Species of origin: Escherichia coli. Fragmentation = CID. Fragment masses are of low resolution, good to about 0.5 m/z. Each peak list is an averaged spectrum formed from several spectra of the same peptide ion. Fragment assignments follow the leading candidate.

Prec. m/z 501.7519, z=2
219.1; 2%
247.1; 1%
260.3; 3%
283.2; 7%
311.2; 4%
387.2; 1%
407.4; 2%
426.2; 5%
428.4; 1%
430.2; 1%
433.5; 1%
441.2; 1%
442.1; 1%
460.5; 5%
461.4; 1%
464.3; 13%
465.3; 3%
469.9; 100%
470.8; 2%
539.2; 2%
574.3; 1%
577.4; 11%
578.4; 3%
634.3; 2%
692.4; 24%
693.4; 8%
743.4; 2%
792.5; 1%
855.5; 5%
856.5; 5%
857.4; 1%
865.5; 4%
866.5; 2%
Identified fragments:
  260.3 y2
  464.3 y4
  577.4 y5
  692.4 y6
  855.5 y7
  311.2 b2
  426.2 b3
  743.4 b6
  856.5 b7
  283.2 a2
  465.3 y4 isotope
  693.4 y6 isotope
  857.4 b7 isotope
Interpretation: M[+15.9949]YDLGFIK (prob. 99%)
PTMs: oxidation on M1
Calculated monoisotopic mass: 1001.4892 Da
Protein's organism: Escherichia coli